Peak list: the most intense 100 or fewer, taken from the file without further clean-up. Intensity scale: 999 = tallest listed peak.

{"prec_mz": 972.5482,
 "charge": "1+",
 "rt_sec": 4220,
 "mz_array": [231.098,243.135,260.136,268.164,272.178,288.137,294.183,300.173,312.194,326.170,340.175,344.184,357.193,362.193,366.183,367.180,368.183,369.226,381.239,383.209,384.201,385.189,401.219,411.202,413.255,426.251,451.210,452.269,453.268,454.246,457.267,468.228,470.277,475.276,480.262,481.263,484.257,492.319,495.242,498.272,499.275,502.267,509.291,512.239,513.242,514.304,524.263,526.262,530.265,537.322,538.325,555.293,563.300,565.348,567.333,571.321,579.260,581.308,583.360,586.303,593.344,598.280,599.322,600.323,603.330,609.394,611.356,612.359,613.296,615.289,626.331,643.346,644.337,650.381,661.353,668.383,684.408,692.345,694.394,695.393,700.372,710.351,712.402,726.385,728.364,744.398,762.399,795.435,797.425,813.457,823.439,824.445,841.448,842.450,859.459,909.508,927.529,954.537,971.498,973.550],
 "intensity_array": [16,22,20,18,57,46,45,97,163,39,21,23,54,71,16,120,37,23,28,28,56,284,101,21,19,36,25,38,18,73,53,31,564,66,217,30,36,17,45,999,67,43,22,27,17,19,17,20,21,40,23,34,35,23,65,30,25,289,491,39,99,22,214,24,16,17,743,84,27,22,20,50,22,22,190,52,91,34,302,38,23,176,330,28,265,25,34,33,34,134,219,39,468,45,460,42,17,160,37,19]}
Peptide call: IPTWLTEL
Confidence: 99%
Neutral mass: 971.541 Da; Residues whose order the peaks leave open: none
Annotation: 231.098 [int. TE]; 243.135 [y2-H2O]; 260.136 [int. TW-CO]; 272.178 [int. WL-CO]; 288.137 [int. TW]; 300.173 [int. WL]; 312.194 [b3]; 344.184 [y3-H2O]; 362.193 [y3]; 367.180 [int. PTW-H2O]; 368.183 [int. PTW-H2O 13C]; 383.209 [int. TWL-H2O]; 385.189 [int. PTW]; 401.219 [int. TWL]; 457.267 [y4-H2O]; 470.277 [a4]; 475.276 [y4]; 480.262 [b4-H2O]; 481.263 [b4-H2O 13C]; 498.272 [b4]; 499.275 [b4 13C]; 502.267 [int. TWLT]; 530.265 [int. WLTE]; 583.360 [a5]; 593.344 [b5-H2O]; 599.322 [int. PTWLT]; 600.323 [int. PTWLT 13C]; 611.356 [b5]; 612.359 [b5 13C]; 643.346 [y5-H2O]; 661.353 [y5]; 684.408 [a6]; 694.394 [b6-H2O]; 695.393 [b6-H2O 13C]; 712.402 [b6]; 728.364 [int. PTWLTE]; 744.398 [y6-H2O]; 762.399 [y6]; 813.457 [a7]; 823.439 [b7-H2O]; 824.445 [b7-H2O 13C]; 841.448 [b7]; 842.450 [b7 13C]; 859.459 [y7]; 954.537 [prec-H2O]

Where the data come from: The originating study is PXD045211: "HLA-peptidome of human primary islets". Species sampled: Homo sapiens. Experimental condition: material: pancreatic islets; clinical group: non-diabetic donor; treatment: none (untreated); extract: HLA class I-bound peptides (W6/32 immunoprecipitation). No protease digestion was performed before the peptides were measured. Mass spectrometer used: timsTOF SCP.